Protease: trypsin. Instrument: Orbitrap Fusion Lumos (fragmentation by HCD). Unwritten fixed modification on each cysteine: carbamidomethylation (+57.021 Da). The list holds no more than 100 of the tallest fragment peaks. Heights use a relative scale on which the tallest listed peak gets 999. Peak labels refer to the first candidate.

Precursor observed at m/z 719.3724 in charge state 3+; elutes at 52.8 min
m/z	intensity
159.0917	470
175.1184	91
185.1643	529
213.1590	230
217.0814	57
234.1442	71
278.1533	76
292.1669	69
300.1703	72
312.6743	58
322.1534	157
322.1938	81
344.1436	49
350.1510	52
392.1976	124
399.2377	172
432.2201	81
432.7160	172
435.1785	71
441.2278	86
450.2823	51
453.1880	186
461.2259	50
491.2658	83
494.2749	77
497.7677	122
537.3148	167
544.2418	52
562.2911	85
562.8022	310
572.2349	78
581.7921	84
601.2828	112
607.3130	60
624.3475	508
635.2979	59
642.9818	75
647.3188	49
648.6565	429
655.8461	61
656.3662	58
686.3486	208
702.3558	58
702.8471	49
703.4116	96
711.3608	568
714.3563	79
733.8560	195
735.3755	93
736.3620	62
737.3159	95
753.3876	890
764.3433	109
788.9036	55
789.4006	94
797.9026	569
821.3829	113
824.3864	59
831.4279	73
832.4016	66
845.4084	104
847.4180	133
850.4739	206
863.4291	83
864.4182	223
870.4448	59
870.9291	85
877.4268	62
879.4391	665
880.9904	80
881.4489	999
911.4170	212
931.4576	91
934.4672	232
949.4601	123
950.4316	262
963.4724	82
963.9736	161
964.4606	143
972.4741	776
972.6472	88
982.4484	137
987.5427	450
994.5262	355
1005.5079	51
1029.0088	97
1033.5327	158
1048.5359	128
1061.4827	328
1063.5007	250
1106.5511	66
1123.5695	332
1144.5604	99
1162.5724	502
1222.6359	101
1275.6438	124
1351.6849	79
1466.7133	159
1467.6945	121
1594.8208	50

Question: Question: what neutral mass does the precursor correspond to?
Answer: Computed: 2155.095 Da. Method: (m/z − 1.00728) × 3.

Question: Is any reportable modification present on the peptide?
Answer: None.

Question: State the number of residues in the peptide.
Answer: 17 residues in total.

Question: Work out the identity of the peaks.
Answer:
immonium W: 159.09
y1: 175.12
a2: 185.16
b2: 213.16
int. ES: 217.08
int. YK: 292.17
int. LW: 300.17
y5^2+: 312.67
int. WY-CO: 322.15
int. DEV: 344.14
int. WY: 350.15
b3: 399.24
y7-H2O^2+: 432.22
y7-NH3^2+: 432.72
y7^2+: 441.23
y3: 450.28
y8^2+: 497.77
y4: 537.31
y9^2+: 562.29
b9^2+: 581.79
y5-NH3: 607.31
y5: 624.35
y15^3+: 648.66
y16^3+: 686.35
b11^2+: 702.36
y12^2+: 733.86
y6-H2O: 735.38
y6-NH3: 736.36
y6: 753.39
y13-H2O^2+: 788.90
y13-NH3^2+: 789.40
y13^2+: 797.90
b14-NH3^2+: 845.41
y7-H2O: 863.43
y7-NH3: 864.42
y14-H2O^2+: 870.44
y14-NH3^2+: 870.93
y14^2+: 879.44
y7: 881.45
b7: 934.47
y15-H2O^2+: 963.47
y15-NH3^2+: 963.97
y15^2+: 972.47
y8: 994.53
y16^2+: 1029.01
b8: 1033.53
y9-NH3: 1106.55
y9: 1123.57
b9-H2O: 1144.56
b9: 1162.57
y10: 1222.64
b10: 1275.64
y11: 1351.68
y12: 1466.71
y13: 1594.82

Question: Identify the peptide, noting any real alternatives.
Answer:
1. VLWYKDEVEIQESSKFR - almost certain
Probably co-isolated: EWHHFLVVNMK (2+, m/z 720.37): y2 278.15, y3 392.20, b3 453.19, y4 491.27, y6 703.41, b5 737.32, b7 949.46, y8 987.54, b8 1048.54